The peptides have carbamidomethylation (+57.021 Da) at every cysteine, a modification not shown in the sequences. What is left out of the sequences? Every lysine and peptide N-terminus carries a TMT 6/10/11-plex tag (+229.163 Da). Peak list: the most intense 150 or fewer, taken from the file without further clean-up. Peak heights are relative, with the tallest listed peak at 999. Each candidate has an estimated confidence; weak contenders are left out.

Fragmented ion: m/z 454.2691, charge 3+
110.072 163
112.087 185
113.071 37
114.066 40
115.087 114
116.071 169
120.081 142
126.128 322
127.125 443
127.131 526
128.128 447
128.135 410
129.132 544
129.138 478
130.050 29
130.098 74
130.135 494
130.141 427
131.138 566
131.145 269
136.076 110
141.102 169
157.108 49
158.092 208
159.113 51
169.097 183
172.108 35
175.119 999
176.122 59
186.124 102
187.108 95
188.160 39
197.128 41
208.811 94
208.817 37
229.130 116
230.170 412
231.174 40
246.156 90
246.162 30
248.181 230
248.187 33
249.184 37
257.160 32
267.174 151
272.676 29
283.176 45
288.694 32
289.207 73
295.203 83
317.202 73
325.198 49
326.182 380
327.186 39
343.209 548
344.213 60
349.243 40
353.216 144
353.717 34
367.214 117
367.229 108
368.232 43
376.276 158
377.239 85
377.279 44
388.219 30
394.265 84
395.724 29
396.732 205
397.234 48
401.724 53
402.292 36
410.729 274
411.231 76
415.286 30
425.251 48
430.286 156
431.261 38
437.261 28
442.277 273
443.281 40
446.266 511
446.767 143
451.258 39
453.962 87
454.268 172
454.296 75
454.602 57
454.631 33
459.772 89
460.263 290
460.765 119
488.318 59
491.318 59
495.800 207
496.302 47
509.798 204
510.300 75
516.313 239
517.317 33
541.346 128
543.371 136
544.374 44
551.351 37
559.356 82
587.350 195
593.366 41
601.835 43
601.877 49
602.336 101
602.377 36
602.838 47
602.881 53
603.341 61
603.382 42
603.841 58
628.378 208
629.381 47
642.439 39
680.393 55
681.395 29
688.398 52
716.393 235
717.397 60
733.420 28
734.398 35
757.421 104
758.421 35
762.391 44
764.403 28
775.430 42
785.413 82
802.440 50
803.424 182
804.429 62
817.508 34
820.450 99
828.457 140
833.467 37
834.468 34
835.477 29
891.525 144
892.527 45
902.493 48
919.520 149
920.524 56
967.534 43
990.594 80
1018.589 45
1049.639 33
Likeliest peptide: FRAESVVPAR - 99%
Modifications: only the fixed ones | Formula: C58[13C]4H102N17[15N]O16 | Explained intensity: 70% | Order taken from the database: none
Peak annotations: {"112.087": "imm(R-NH3)", "120.081": "imm(F)", "126.128": "reporter ion", "127.125": "reporter ion", "127.131": "reporter ion", "128.128": "reporter ion", "128.135": "reporter ion", "129.132": "reporter ion", "129.138": "reporter ion", "130.135": "reporter ion", "130.141": "reporter ion", "131.138": "reporter ion", "131.145": "reporter ion", "141.102": "internal-PA-CO", "157.108": "y1-H2O", "158.092": "y1-NH3", "159.113": "internal-SV-CO", "169.097": "internal-PA", "172.108": "y3++", "175.119": "y1", "176.122": "y1 13C", "187.108": "internal-SV", "197.128": "internal-VP", "229.130": "y2-NH3", "230.170": "tag ion", "231.174": "tag ion 13C", "246.156": "y2", "267.174": "b2++", "325.198": "y3-H2O", "326.182": "y3-NH3", "327.186": "y3-NH3 13C", "343.209": "y3", "344.213": "y3 13C", "349.243": "a1", "367.214": "b4++", "377.239": "b1", "401.724": "b5-H2O++", "410.729": "b5++", "411.231": "b5++ 13C", "425.251": "y4-NH3", "442.277": "y4", "443.281": "y4 13C", "451.258": "b6-H2O++", "454.268": "prec+++", "454.602": "prec+++ 13C", "460.263": "b6++", "460.765": "b6++ 13C", "509.798": "b7++", "510.300": "b7++ 13C", "516.313": "b2-NH3", "517.317": "b2-NH3 13C", "541.346": "y5", "587.350": "b3-NH3", "628.378": "y6", "629.381": "y6 13C", "716.393": "b4-NH3", "717.397": "b4-NH3 13C", "733.420": "b4", "757.421": "y7", "758.421": "y7 13C", "802.440": "b5-H2O", "803.424": "b5-NH3", "804.429": "b5-NH3 13C", "820.450": "b5", "828.457": "y8", "891.525": "a6", "892.527": "a6 13C", "902.493": "b6-NH3", "919.520": "b6", "920.524": "b6 13C", "967.534": "y9-NH3", "990.594": "a7", "1018.589": "b7"}

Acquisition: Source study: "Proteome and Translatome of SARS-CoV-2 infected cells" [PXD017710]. Sample from Homo sapiens. Sample conditions: run type: fraction series; material: cells; fraction: 6. Protein cleavage by trypsin. Instrument: Q Exactive HF; fragmentation: HCD.